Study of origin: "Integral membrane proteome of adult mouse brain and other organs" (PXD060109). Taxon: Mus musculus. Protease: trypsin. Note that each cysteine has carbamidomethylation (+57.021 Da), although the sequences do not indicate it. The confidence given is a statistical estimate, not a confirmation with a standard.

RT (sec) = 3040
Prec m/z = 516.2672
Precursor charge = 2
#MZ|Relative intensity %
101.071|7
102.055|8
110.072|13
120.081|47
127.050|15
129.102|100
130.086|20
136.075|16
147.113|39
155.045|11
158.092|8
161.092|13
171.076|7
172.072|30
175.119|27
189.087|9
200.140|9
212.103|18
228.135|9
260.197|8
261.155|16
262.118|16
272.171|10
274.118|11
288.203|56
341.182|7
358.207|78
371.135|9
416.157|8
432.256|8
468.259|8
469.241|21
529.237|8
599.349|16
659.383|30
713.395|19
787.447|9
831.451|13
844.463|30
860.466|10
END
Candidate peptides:
1. GNFNIQPNK [very high]
Calculated mass: 1030.5196 Da
Bond coverage: 6 of 8
From protein: NADH-cytochrome b5 reductase 1 (Cyb5r1, Q9DB73)
Position in protein: 159-167
Protein's organism: Mus musculus
Observed mass: 1030.520 Da
Order not fixed by the main ion series: G1-N2, I5-Q6
Matched peaks: y1 +K = 147.113; y2 +N = 261.155; y3 +P = 358.207; y5 +IQ = 599.349; y6 +N = 713.395; y7 +F = 860.466; b2 +GN = 172.072; y1-H2O = 129.102; y1-NH3 = 130.086; y3-NH3 = 341.182; y4-H2O = 468.259; y4-NH3 = 469.241; b2-NH3 = 155.045; b4-NH3 = 416.157; b5-NH3 = 529.237; internal NI-CO = 200.140; internal PN = 212.103; internal NI = 228.135; internal NF = 262.118; immonium Q = 101.071; immonium F = 120.081